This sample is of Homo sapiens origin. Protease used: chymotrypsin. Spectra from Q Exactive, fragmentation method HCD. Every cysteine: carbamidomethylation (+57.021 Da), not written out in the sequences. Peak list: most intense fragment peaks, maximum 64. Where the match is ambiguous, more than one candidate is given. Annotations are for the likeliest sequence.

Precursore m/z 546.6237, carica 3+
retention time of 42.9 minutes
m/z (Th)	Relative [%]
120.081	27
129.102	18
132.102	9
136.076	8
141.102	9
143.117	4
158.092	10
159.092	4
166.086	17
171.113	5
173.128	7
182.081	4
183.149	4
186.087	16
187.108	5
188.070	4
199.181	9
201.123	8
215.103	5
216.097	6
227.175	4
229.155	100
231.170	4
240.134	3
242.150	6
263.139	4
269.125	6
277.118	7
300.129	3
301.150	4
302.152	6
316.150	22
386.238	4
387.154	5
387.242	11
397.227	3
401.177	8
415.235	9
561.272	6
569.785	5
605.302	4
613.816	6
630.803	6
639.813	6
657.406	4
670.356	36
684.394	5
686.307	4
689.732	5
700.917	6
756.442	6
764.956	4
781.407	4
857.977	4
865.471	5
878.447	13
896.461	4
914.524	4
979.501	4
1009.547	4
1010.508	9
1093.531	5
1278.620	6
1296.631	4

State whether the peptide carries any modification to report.
No, nothing to report.

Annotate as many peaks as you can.
132.102: y1
158.092: a2
186.087: b2
229.155: y2
300.129: b3
401.177: b4
561.272: b10-NH3++
569.785: b10++
605.302: b11++
639.813: b12-H2O++
1010.508: b9
1278.620: b12-H2O
1296.631: b12

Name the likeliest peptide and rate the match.
NANTPDRLQQASLPL, 99%

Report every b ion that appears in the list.
b2, b3, b4, b9, b10, b11 and b12.

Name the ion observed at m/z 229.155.
What appears at m/z 229.155 is y2, namely the last 2 residues (PL), charge 1+.